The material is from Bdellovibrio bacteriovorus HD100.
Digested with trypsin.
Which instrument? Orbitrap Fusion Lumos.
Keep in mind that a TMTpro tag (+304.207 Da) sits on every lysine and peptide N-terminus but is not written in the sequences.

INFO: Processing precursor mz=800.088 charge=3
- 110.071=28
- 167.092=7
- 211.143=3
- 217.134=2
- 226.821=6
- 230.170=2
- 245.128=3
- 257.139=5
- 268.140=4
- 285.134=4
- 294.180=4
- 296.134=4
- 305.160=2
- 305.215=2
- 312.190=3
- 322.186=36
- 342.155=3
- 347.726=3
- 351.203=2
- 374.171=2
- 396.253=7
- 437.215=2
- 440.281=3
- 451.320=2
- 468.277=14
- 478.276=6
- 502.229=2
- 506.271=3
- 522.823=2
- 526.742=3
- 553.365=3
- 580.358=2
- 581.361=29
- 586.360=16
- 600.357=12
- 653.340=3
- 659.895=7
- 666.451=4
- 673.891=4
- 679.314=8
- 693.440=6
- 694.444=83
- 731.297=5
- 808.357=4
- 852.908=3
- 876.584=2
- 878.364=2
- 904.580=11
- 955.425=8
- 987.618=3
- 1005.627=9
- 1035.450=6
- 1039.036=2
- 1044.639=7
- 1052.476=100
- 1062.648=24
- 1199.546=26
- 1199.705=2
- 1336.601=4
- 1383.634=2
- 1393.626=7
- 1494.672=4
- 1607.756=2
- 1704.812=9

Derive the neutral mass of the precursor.
It is 2397.242 Da, since (m/z − 1.00728) × 3 gives that value.

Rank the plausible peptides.
YLLPLTGHFPFEQNDFR (99%)

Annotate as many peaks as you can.
  1052.48 y8
  694.44 b3
  322.19 y2
  581.36 b2
  110.07 Imm-H
  1199.55 y9
  1062.65 b7
  468.28 b1
  600.36 b8++
  904.58 b5
  1704.81 y14
  1005.63 b6
  679.31 y5
  955.43 y7
  1393.63 y11
  1044.64 b7-H2O
  1035.45 y8-NH3
  731.30 internal PFEQND
  257.14 internal HF-CO
  666.45 a3
  294.18 internal PLT-H2O
  673.89 b9++
  296.13 internal TGH
  808.36 y6
  1494.67 y12
  285.13 internal HF
  1336.60 y10
  526.74 y8++
  506.27 internal PLTGH
  440.28 a1
  553.37 a2
  852.91 y14++
  312.19 internal PLT
  342.16 internal GHF
  987.62 b6-H2O
  653.34 internal PLTGHF
  211.14 internal LP
  245.13 internal FP
  502.23 internal PFEQ
  374.17 internal PFE
  217.13 internal FP-CO
  876.58 a5
  1039.04 b15++
  437.22 y3
  1607.76 y13
  305.16 y2-NH3
  1199.71 b8
  305.22 intact tag

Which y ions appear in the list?
y2, y3, y5, y6, y7, y8, y9, y10, y11, y12, y13 and y14.

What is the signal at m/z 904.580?
The ion observed at m/z 904.580 is b5. It represents the first 5 residues (YLLPL), charge 1+.